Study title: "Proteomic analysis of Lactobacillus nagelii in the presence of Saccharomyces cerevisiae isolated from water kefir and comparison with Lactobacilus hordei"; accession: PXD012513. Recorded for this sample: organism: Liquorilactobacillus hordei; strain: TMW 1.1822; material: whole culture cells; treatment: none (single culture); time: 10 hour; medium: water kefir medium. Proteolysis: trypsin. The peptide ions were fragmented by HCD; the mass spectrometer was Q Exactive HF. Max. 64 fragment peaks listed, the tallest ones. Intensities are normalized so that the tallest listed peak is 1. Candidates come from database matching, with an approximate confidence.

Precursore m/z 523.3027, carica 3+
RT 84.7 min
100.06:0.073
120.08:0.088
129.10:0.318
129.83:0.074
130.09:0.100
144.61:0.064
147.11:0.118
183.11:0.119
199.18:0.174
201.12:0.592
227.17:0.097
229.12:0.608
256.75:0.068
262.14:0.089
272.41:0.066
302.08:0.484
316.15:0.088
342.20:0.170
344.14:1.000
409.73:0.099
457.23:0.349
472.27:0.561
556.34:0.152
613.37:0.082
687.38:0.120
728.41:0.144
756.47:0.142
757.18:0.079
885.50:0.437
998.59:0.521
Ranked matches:
* IDDLIIEGVKPLDK (very high, 99%)
Molecular formula: C71H122N16O23 | Monoisotopic mass: 1566.8869 Da | Bonds covered: 9 of 13
Matched peaks:
mz,ion
147.11,y1
262.14,y2
472.27,y4
756.47,y7
885.50,y8
998.59,y9
556.34,y10²⁺
229.12,b2
344.14,b3
457.23,b4
129.10,y1-H2O
130.09,y1-NH3
201.12,a2
316.15,a3
199.18,LI-CO internal
227.17,LI internal
342.20,DLI internal